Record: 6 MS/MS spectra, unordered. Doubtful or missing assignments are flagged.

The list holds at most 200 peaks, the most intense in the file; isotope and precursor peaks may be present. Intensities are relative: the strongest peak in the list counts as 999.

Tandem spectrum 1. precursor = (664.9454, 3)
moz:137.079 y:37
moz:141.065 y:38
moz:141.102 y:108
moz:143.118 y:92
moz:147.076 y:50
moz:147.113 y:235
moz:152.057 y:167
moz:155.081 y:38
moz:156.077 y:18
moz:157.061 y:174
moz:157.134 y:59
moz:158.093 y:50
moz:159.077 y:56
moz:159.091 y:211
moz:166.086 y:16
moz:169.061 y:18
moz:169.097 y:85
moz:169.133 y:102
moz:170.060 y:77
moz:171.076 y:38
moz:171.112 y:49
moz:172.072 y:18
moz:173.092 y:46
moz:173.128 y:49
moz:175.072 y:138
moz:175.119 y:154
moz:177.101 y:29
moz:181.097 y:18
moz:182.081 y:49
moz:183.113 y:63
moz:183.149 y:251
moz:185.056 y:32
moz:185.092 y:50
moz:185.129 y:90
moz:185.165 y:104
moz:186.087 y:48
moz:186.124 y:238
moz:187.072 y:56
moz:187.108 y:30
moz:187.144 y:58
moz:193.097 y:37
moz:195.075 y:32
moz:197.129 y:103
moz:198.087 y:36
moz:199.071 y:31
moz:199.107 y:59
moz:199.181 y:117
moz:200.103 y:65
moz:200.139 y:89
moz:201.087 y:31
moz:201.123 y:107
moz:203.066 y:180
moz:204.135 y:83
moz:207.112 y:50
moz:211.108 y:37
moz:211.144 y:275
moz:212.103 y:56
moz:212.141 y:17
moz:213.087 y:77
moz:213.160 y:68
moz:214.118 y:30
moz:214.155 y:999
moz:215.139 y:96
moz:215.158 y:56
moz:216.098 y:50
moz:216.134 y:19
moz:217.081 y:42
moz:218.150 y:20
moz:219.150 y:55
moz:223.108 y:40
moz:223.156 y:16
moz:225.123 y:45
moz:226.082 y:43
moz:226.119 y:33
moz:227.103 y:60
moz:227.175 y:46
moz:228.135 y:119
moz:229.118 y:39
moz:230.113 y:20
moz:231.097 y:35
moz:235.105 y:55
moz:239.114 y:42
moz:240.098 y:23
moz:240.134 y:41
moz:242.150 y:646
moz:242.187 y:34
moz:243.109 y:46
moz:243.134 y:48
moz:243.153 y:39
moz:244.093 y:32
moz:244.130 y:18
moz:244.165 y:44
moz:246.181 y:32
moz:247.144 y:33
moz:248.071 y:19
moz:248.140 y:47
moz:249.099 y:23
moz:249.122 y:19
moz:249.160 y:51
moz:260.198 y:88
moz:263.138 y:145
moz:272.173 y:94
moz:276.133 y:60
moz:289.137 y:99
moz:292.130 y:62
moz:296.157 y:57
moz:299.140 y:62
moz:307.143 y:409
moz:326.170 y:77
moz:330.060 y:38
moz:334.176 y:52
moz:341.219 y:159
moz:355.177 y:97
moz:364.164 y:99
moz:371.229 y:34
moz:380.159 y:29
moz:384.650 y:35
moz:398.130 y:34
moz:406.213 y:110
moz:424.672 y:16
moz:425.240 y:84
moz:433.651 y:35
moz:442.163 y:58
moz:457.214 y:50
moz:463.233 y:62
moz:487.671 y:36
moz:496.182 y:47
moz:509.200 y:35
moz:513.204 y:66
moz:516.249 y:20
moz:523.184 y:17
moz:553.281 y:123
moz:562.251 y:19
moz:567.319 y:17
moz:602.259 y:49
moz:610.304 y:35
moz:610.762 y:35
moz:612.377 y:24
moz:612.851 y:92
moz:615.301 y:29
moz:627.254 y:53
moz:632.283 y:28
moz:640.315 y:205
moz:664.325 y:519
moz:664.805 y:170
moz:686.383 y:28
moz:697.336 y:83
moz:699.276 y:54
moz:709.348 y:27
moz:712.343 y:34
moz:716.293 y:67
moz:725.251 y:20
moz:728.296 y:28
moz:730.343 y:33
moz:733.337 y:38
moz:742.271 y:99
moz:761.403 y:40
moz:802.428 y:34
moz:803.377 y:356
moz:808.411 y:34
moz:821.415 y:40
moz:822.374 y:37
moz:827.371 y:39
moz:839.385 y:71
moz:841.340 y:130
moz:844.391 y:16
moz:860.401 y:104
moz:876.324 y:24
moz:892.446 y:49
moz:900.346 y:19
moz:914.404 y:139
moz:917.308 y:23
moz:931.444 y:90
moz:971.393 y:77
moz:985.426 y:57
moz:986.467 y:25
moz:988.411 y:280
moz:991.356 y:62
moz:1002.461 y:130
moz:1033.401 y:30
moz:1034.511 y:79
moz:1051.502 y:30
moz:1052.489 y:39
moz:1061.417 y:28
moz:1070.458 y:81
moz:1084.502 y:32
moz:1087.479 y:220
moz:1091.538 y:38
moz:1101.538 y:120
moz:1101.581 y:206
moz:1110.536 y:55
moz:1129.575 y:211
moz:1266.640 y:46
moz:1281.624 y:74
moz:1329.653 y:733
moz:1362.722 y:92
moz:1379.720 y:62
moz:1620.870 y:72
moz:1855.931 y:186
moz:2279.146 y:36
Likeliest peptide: (+57.02)-WKDDNC(+57.02)DAQYSFVC(+57.02)K
Certainty: uncertain, 50%
Runners-up: WK(+57.02)DDNC(+57.02)DAQYSFVC(+57.02)K (outside chance, 20%); anything else (outside chance, 30%)
The doubt is over which residue is modified.
Peak labels for the first candidate:
| m/z | ion |
|---|---|
| 307.143 | y2 |
| 803.377 | y6 |
| 147.113 | y1 |
| 159.091 | imm. W |
| 640.315 | y5 |
| 914.404 | y7-NH3 |
| 1002.461 | y8 |
| 553.281 | y4 |
| 406.213 | y3 |
| 355.177 | b2-NH3 |
| 931.444 | y7 |
| 716.293 | b5 |
| 991.356 | b7 |
| 699.276 | b5-NH3 |
| 457.214 | y7-H2O^2+ |
| 602.259 | b4 |
| 496.182 | b7^2+ |
| 487.671 | b7-NH3^2+ |
| 876.324 | b6 |
| 523.184 | b8-NH3^2+ |

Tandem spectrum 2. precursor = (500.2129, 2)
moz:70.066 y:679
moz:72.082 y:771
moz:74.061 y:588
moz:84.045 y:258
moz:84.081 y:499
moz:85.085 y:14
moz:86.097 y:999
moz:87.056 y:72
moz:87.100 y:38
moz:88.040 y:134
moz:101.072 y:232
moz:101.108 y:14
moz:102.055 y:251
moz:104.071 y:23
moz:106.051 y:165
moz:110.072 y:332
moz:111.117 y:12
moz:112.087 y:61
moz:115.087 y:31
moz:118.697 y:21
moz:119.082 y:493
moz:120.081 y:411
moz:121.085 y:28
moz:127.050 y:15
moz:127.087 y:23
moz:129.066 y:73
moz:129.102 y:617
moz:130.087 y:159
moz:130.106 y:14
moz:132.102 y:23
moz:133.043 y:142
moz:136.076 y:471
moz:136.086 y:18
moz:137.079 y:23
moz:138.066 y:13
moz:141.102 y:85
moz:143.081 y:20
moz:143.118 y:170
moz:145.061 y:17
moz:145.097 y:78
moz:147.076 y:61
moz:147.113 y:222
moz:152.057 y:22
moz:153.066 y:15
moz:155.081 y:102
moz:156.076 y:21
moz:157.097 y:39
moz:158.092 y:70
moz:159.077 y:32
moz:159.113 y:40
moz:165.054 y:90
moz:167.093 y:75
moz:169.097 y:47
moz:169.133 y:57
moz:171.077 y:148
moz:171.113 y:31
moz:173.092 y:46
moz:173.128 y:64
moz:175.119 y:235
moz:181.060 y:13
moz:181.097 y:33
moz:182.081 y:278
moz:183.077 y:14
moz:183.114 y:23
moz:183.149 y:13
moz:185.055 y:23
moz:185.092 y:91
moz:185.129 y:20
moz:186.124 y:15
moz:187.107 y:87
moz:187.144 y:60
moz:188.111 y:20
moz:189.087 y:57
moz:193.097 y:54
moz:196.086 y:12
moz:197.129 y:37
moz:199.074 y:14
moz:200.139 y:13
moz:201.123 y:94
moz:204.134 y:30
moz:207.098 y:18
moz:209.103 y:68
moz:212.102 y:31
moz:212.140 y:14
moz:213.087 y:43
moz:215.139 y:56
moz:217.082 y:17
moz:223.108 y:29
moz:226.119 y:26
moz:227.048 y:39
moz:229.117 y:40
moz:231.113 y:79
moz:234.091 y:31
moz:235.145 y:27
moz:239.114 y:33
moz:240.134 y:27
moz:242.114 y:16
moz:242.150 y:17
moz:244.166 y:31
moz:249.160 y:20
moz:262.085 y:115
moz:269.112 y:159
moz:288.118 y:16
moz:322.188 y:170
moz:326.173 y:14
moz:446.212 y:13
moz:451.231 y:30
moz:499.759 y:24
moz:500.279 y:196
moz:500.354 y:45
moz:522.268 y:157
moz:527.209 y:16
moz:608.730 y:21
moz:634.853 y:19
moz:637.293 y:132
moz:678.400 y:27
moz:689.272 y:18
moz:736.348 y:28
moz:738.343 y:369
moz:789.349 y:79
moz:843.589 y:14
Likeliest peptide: TC(+57.02)TDAEFR
Certainty: probable, 90%
Protein match: Coatomer subunit beta (Copb1, Q9JIF7)
Peak labels:
| m/z | ion |
|---|---|
| 74.061 | a1 |
| 120.081 | imm. F |
| 738.343 | y6 |
| 84.045 | imm. E-H2O |
| 102.055 | imm. E |
| 175.119 | y1 |
| 322.188 | y2 |
| 522.268 | y4 |
| 133.043 | imm. C(cam) |
| 88.040 | imm. D |
| 637.293 | y5 |
| 262.085 | b2 |
| 158.092 | y1-NH3 |
| 112.087 | imm. R-NH3 |
| 234.091 | a2 |
| 451.231 | y3 |
| 121.085 | imm. F 13C |

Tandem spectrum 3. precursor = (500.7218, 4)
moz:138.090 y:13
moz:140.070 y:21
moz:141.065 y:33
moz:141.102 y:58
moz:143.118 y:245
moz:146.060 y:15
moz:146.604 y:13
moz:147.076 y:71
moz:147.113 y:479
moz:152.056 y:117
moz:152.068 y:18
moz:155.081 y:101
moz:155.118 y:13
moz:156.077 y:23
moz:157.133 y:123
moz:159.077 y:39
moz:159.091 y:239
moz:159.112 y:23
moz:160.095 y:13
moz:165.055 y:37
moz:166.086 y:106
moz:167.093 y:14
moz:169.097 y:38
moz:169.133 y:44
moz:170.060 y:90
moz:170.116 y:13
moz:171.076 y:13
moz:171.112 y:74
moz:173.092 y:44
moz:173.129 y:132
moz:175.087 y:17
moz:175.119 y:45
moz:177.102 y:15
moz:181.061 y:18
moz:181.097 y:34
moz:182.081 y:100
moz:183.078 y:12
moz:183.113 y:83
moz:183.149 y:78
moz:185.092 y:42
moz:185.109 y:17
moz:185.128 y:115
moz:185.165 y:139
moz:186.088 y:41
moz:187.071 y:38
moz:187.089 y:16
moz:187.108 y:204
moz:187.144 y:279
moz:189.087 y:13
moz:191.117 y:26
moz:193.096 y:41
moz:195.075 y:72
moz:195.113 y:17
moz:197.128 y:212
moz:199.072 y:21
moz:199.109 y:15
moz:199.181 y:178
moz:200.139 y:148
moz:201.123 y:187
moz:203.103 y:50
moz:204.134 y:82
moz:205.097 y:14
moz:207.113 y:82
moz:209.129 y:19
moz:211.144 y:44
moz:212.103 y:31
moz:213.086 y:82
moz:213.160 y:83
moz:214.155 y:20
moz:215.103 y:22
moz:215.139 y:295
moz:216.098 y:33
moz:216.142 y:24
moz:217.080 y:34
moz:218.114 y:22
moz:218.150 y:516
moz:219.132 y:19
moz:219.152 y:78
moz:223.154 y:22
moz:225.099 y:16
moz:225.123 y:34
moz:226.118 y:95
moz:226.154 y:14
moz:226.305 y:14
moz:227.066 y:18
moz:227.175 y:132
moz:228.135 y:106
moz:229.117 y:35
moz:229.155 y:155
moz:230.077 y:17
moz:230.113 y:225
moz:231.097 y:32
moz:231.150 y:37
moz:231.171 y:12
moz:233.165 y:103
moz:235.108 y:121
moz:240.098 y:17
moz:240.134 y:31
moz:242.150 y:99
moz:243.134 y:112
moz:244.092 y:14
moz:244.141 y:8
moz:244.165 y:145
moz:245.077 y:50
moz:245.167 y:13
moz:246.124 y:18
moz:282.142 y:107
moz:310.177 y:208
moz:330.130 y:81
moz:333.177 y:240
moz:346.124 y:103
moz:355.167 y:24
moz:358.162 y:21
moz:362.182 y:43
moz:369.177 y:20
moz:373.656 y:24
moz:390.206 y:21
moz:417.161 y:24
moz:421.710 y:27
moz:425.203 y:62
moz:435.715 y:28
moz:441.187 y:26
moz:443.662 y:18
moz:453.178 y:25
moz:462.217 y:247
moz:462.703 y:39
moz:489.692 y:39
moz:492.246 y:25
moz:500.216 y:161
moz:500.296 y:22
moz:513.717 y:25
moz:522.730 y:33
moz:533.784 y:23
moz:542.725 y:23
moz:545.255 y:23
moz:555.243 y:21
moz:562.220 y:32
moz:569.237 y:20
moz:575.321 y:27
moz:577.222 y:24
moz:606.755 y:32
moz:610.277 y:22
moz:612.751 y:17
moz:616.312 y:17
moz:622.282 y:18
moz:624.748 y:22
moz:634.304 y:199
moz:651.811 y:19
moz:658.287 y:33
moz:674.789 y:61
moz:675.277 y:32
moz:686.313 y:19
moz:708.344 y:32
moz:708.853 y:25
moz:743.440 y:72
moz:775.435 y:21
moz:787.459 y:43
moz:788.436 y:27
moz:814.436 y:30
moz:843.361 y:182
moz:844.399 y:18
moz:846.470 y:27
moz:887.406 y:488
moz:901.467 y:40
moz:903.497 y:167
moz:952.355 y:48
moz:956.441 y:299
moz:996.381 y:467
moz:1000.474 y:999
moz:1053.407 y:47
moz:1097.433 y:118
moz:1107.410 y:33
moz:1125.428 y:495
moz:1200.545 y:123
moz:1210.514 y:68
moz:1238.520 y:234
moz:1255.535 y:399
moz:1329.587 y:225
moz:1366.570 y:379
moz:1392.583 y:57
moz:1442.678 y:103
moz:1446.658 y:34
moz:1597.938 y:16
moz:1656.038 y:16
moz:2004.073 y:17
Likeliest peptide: TQLEELEDELQATEDAK, carrying a calcium ion in place of two protons (+37.947 Da) at an undetermined site
Certainty: probable, 90%
Peak labels:
| m/z | ion |
|---|---|
| 218.150 | y2 |
| 1125.428 | b9 |
| 147.113 | y1 |
| 996.381 | b8 |
| 1366.570 | b11 |
| 462.217 | y4 |
| 333.177 | y3 |
| 1238.520 | b10 |
| 230.113 | b2 |
| 634.304 | y6 |
| 201.123 | y2-NH3 |
| 200.139 | y2-H2O |
| 1097.433 | a9 |
| 346.124 | TED internal |
| 213.086 | b2-NH3 |
| 219.152 | y2 13C |
| 1210.514 | a10 |
| 1107.410 | b9-H2O |
| 212.103 | b2-H2O |
| 417.161 | ATED internal |
| 545.255 | y5-H2O |
| 358.162 | LED internal |
| 167.093 | y3^2+ |

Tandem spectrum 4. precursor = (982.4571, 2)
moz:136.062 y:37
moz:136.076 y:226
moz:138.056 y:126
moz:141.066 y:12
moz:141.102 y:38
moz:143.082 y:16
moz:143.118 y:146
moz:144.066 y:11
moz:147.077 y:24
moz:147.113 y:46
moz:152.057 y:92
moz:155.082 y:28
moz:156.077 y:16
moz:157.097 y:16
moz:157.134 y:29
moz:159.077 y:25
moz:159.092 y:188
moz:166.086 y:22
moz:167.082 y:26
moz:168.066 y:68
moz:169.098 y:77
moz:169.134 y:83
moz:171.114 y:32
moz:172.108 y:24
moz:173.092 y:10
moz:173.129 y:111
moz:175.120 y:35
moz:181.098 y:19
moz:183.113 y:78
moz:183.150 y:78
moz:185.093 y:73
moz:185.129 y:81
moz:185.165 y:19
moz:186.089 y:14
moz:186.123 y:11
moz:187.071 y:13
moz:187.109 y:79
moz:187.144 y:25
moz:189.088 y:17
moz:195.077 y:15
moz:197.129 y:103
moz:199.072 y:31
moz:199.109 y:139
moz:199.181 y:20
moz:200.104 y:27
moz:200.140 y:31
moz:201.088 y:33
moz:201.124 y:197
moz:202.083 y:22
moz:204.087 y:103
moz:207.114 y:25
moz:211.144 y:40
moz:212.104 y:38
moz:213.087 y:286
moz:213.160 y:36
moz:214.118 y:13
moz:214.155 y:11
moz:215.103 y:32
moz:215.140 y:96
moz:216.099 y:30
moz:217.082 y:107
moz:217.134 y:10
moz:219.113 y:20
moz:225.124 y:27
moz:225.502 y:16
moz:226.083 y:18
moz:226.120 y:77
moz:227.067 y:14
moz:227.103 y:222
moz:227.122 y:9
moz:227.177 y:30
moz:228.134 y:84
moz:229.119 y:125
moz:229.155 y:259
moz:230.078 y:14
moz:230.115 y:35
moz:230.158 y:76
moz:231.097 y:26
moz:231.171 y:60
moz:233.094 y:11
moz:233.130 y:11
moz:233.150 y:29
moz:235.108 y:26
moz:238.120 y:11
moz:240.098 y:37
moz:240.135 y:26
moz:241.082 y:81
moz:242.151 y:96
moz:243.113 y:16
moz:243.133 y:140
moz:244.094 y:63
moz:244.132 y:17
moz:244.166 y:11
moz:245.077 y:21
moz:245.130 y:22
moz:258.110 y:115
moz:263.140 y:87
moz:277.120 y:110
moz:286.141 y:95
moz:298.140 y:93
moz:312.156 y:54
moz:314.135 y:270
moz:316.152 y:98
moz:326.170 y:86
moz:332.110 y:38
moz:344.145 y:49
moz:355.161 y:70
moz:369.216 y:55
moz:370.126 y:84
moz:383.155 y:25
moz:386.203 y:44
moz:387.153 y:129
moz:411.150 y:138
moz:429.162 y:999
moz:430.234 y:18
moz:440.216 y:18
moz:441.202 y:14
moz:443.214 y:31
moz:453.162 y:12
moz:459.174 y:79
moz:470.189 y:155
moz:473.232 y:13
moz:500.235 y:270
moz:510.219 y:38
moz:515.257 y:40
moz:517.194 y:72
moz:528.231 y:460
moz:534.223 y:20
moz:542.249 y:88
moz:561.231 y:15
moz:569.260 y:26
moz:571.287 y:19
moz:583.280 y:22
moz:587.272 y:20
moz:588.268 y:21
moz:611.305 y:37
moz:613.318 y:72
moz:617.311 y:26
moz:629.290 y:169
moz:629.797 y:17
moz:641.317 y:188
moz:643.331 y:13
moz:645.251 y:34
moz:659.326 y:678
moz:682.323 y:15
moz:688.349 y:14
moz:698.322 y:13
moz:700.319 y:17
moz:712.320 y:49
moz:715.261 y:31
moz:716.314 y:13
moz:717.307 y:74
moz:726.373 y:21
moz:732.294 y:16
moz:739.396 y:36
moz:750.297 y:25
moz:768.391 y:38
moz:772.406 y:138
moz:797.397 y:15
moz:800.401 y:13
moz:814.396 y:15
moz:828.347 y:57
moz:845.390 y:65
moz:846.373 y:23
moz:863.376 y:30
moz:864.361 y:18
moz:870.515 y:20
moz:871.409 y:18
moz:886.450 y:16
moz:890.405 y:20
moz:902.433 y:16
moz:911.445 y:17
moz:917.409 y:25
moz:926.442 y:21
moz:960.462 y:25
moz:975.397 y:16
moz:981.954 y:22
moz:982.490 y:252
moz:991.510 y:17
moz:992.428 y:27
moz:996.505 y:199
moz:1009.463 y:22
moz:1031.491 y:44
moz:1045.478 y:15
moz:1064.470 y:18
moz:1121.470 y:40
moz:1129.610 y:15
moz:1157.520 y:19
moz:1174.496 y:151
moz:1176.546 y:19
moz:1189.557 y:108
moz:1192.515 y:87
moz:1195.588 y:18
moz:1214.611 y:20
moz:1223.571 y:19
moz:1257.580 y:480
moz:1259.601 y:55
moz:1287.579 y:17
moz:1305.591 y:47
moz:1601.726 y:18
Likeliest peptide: QEEFESIEEALPDTDVL
Certainty: probable, 85%
Runners-up: anything else (outside chance, 15%)
Protein match: Multifunctional protein CAD (Cad, B2RQC6)
Peak labels:
| m/z | ion |
|---|---|
| 659.326 | y6 |
| 641.317 | y6-H2O |
| 1174.496 | b10-H2O |
| 772.406 | y7 |
| 387.153 | b3 |
| 258.110 | b2 |
| 1192.515 | b10 |
| 370.126 | b3-NH3 |
| 241.082 | b2-NH3 |
| 517.194 | b4-NH3 |
| 231.171 | y2 |
| 1305.591 | b11 |
| 1121.470 | b9 |
| 240.098 | b2-H2O |
| 213.160 | y2-H2O |
| 230.115 | a2 |
| 645.251 | b5-H2O |
| 863.376 | b7 |
| 992.428 | b8 |
| 750.297 | b6 |
| 534.223 | b4 |
| 1214.611 | y11 |
| 1287.579 | b11-H2O |
| 732.294 | b6-H2O |
| 975.397 | b8-NH3 |

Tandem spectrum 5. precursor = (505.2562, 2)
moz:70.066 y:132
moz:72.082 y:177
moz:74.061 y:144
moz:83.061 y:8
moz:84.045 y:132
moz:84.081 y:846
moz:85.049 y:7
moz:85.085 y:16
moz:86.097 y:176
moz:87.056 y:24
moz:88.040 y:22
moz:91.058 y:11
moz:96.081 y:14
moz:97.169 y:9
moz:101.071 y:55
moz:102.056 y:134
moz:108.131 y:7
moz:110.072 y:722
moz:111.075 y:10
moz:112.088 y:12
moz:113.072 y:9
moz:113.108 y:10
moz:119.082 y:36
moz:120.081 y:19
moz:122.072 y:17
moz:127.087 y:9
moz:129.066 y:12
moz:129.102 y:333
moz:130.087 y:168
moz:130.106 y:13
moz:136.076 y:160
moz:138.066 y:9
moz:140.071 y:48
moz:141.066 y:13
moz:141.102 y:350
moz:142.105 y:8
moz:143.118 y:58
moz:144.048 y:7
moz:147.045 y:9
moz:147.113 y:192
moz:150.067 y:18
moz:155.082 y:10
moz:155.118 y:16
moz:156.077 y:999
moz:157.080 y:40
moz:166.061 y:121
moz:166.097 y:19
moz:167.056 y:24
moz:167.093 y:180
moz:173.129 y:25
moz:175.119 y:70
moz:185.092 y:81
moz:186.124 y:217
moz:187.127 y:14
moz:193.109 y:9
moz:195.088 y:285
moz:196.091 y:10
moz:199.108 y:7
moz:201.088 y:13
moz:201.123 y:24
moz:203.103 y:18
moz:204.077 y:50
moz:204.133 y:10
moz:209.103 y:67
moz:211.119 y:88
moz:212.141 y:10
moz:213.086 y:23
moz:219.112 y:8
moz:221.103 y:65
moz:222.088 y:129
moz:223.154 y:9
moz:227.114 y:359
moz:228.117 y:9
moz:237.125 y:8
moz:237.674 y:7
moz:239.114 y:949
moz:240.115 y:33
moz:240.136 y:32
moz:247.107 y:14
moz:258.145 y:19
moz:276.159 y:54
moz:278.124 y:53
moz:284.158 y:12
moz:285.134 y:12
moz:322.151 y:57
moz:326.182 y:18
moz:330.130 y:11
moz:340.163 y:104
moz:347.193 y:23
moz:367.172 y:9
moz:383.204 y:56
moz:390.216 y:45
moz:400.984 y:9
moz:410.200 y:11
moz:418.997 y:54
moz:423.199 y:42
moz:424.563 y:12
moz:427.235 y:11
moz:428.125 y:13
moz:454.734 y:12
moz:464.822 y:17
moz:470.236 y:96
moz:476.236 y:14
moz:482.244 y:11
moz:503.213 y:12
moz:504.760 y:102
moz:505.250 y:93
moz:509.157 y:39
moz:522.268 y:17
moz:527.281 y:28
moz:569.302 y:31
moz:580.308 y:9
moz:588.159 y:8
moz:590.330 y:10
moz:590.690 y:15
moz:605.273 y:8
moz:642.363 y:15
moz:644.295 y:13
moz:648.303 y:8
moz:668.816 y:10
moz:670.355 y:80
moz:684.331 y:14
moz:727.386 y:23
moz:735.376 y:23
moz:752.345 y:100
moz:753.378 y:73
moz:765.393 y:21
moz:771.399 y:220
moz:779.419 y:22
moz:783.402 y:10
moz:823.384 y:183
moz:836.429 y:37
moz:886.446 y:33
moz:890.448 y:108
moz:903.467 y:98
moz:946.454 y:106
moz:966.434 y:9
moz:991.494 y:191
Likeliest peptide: THTTVSGVAH
Certainty: secure, 99%
Protein match: Propionyl-CoA carboxylase beta chain, mitochondrial (Pccb, Q99MN9)
Peak labels:
| m/z | ion |
|---|---|
| 156.077 | y1 |
| 239.114 | b2 |
| 110.072 | imm. H |
| 227.114 | y2 |
| 771.399 | y8 |
| 72.082 | imm. V |
| 74.061 | a1 |
| 890.448 | y9-H2O |
| 340.163 | b3 |
| 470.236 | y5 |
| 211.119 | a2 |
| 185.092 | TT-H2O internal |
| 670.355 | y7 |
| 209.103 | y2-H2O |
| 221.103 | b2-H2O |
| 322.151 | b3-H2O |
| 383.204 | y4 |
| 423.199 | b4-H2O |
| 157.080 | y1 13C |
| 836.429 | b9-H2O |
| 240.115 | b2 13C |
| 569.302 | y6 |
| 173.129 | TV-CO internal |
| 201.123 | TV internal |
| 765.393 | b8-H2O |
| 203.103 | TT internal |
| 326.182 | y3 |
| 522.268 | b5-H2O |
| 684.331 | b7 |
| 454.734 | y9^2+ |
| 111.075 | imm. H 13C |
| 783.402 | b8 |
| 138.066 | y1-H2O |
| 228.117 | y2 13C |

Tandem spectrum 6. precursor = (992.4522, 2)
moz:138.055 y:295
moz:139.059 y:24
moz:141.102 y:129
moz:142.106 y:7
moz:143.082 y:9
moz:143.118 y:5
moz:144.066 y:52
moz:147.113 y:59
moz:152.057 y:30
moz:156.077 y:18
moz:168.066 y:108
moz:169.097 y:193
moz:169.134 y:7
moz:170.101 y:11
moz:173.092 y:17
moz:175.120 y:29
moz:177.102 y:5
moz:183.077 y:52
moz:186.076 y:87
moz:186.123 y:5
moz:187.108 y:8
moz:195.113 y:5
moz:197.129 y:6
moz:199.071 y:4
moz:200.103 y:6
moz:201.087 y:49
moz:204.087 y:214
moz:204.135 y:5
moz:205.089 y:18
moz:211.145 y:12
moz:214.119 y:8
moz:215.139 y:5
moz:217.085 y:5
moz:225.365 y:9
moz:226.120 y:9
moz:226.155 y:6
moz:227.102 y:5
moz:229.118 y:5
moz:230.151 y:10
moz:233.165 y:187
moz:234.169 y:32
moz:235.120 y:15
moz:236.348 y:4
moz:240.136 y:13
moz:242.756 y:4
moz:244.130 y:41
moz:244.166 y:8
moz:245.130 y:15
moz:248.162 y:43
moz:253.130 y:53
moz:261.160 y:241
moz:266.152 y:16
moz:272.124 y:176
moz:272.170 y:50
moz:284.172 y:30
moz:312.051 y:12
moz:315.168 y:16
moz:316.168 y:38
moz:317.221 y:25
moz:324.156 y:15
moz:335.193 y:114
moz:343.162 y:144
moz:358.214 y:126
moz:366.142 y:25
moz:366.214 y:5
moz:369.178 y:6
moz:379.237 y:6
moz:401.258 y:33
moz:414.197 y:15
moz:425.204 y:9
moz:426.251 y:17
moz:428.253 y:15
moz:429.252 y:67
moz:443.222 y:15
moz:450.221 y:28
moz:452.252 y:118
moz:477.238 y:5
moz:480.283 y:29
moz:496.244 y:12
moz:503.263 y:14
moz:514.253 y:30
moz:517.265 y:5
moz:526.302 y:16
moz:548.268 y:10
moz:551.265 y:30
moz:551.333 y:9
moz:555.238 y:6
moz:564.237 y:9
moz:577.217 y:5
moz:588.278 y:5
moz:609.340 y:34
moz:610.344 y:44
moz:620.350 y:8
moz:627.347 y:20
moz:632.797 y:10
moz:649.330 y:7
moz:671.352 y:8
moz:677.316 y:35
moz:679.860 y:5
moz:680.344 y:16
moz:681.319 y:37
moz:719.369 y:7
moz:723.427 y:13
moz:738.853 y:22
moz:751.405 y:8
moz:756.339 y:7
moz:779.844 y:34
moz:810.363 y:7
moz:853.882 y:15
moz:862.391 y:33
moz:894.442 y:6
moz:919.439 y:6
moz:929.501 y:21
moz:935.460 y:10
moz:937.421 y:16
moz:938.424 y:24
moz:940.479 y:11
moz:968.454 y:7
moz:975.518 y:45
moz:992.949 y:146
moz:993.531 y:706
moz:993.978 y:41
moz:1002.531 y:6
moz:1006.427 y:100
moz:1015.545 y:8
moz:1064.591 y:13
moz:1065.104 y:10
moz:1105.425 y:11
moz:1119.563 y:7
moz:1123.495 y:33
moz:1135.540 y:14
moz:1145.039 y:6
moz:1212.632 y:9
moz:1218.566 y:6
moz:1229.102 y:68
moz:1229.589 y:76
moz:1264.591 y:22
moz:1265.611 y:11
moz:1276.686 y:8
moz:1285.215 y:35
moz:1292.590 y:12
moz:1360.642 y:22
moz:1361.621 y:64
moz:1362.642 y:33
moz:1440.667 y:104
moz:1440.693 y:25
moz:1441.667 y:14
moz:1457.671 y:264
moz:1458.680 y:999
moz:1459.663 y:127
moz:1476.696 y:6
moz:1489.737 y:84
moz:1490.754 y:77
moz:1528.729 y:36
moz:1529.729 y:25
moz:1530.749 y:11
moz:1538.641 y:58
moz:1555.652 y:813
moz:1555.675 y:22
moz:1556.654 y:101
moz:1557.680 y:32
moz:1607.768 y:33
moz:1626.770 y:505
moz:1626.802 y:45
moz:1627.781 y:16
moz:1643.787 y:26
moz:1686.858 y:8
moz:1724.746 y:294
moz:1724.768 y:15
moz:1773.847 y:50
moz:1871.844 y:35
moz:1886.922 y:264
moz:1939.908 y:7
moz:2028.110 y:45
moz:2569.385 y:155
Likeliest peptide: LFPAPPEKS(+79.97)QEETDSTK
Certainty: probable, 95%
Protein match: Secretogranin-3 (Scg3, P47867)
Peak labels:
| m/z | ion |
|---|---|
| 1555.652 | y13 |
| 1457.671 | y13-H3PO4 |
| 261.160 | b2 |
| 233.165 | a2 |
| 358.214 | b3 |
| 452.252 | PPEK internal |
| 335.193 | y3 |
| 1556.654 | y13 13C |
| 1006.427 | y9-H3PO4 |
| 429.252 | b4 |
| 147.113 | y1 |
| 1538.641 | y13-NH3 |
| 248.162 | y2 |
| 316.168 | FPA internal |
| 1528.729 | y14-H3PO4 |
| 401.258 | a4 |
| 862.391 | y15^2+ |
| 234.169 | a2 13C |
| 551.265 | y5 |
| 450.221 | y4 |
| 1529.729 | y14-H3PO4 13C |
| 1360.642 | y12-H3PO4 |
| 937.421 | y8 |
| 266.152 | PAP internal |
| 526.302 | b5 |
| 324.156 | PPE internal |
| 230.151 | y2-H2O |
| 588.278 | b10^2+ |

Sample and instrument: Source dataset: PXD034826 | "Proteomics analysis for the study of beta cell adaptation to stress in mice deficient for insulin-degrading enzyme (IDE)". The biological material was derived from Mus musculus. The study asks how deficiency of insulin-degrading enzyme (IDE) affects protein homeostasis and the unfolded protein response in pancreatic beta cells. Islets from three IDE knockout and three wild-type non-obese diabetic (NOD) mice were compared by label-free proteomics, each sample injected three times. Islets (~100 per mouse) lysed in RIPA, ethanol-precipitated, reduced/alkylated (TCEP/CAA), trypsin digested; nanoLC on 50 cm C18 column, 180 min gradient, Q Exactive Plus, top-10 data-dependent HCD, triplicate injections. For digestion, trypsin was used. The peak lists were processed by MaxQuant, which moves fragments of known charge to their 1+ m/z.